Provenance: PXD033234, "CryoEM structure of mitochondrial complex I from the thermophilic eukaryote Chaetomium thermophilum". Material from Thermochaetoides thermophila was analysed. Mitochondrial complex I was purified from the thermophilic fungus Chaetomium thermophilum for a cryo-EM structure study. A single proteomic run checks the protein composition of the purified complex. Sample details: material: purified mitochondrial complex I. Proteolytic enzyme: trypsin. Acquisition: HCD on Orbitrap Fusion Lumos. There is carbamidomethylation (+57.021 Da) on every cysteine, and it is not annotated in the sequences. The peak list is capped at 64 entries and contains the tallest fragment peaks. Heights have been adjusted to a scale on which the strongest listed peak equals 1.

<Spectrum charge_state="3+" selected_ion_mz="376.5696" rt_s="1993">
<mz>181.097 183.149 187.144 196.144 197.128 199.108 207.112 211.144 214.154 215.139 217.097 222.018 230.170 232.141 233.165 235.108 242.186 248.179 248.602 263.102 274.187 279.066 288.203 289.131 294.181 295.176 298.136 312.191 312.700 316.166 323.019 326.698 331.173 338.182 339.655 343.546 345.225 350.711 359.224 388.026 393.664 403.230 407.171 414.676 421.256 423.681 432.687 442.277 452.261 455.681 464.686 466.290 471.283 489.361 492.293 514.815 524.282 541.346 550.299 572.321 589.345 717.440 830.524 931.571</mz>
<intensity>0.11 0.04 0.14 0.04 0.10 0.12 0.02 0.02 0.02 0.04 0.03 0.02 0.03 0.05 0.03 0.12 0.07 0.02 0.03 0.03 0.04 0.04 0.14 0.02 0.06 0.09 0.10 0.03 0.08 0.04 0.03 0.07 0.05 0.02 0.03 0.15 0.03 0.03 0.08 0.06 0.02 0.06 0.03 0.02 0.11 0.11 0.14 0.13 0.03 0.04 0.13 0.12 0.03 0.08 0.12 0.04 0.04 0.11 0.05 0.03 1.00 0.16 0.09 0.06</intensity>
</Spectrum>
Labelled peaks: y2 (274.187); y3 (421.256); y4 (492.293); y5 (589.345); y5²⁺ (295.176); y6 (717.440); y6²⁺ (359.224); y7 (830.524); y8 (931.571); y8²⁺ (466.290); y9²⁺ (514.815); y9³⁺ (343.546); b2 (197.128); y5-NH3 (572.321); y6-NH3²⁺ (350.711); b7-H2O²⁺ (345.225); int(PT-H2O) (181.097); int(TL-CO) (187.144); int(PT) (199.108); int(TL) (215.139); int(LK) (242.186); int(PTL-H2O) (294.181); int(PTL) (312.191); int(PAF) (316.166)
First choice: VPTLKPAFVR
Confidence in the match: very strong, 99%
Modifications: none; Chemical formula: C54H90N14O12; Calculated monoisotopic mass: 1126.6863 Da; Matched intensity: 57%; Bonds covered: 8 of 9; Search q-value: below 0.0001; Protein: acetyl-CoA C-acetyltransferase (CTHT_0034340, G0S665); Protein positions: 259-268; Species: Chaetomium thermophilum; Observed mass: 1126.687 Da